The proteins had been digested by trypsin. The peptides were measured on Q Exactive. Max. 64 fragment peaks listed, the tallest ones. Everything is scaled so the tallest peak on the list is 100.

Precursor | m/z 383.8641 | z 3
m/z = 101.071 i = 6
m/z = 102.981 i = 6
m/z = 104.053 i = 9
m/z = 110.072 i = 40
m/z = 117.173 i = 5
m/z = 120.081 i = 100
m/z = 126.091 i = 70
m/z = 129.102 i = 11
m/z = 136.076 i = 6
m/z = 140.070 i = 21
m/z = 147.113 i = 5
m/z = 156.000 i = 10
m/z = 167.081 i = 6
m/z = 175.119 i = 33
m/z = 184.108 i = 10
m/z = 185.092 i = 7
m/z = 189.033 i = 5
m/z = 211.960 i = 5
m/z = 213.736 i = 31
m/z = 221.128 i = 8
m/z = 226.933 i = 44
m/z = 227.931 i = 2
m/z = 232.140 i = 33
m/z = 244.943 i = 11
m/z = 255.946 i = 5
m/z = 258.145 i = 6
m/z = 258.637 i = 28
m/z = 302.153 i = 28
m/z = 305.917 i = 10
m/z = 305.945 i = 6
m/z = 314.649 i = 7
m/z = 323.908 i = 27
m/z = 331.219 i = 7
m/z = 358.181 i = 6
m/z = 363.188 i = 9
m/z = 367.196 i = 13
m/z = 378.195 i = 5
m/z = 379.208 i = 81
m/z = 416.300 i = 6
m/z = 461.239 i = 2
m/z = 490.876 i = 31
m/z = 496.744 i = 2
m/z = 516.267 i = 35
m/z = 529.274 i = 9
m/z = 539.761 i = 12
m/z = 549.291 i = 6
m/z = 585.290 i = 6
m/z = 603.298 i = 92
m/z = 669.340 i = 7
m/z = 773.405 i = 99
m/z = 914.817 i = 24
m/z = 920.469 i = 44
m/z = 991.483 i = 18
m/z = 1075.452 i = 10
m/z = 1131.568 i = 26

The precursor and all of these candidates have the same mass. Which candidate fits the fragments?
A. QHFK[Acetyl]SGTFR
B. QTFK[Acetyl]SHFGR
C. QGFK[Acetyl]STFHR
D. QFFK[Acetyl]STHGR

Answer B: QTFK[Acetyl]SHFGR.

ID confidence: near certain, 99%
Fragment annotation: 101.071 a1 | 110.072 imm. H | 120.081 imm. F | 126.091 imm. K(ac)-NH3 | 175.119 y1 | 232.140 y2 | 258.145 int. K[Acetyl]S | 258.637 y4^2+ | 302.153 y5^2+ | 379.208 y3 | 516.267 y4 | 529.274 b4-H2O | 585.290 y5-H2O | 603.298 y5 | 773.405 y6 | 920.469 y7